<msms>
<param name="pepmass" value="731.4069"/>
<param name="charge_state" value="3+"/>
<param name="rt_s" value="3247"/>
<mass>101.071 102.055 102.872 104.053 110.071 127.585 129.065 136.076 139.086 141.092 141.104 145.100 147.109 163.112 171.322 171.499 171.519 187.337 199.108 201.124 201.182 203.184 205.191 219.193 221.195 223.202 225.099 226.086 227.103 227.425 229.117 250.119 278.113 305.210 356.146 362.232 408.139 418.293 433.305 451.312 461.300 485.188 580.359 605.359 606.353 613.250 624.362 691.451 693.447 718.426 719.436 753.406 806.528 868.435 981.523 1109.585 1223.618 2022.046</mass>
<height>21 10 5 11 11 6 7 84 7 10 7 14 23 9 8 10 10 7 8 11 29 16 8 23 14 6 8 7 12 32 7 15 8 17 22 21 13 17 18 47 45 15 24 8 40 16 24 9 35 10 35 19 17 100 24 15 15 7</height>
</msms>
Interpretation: (+304.21)-GVYEDLQNYILEK(+304.21) (high, 99%)
Precursor error: +0.1 ppm | Cleavages seen: 12 of 12 | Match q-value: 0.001 | Termini: one end was not made by the enzyme
Interpreted peaks:
| m/z | ion |
|---|---|
| 101.071 | imm Q |
| 102.055 | imm E |
| 136.076 | imm Y |
| 201.124 | DL-CO internal |
| 229.117 | DL internal |
| 250.119 | NY-CO internal |
| 278.113 | NY internal |
| 305.210 | cleaved tag |
| 362.232 | b1+ |
| 408.139 | YED internal |
| 433.305 | a2+ |
| 451.312 | y1+ |
| 461.300 | b2+ |
| 580.359 | y2+ |
| 606.353 | y7++ |
| 624.362 | b3+ |
| 693.447 | y3+ |
| 753.406 | b4+ |
| 806.528 | y4+ |
| 868.435 | b5+ |
| 981.523 | b6+ |
| 1109.585 | b7+ |
| 1223.618 | b8+ |

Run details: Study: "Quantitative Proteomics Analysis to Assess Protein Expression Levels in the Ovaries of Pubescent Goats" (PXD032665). organism=Capra hircus. Proteolytic enzyme: trypsin. Data were collected on Q Exactive HF.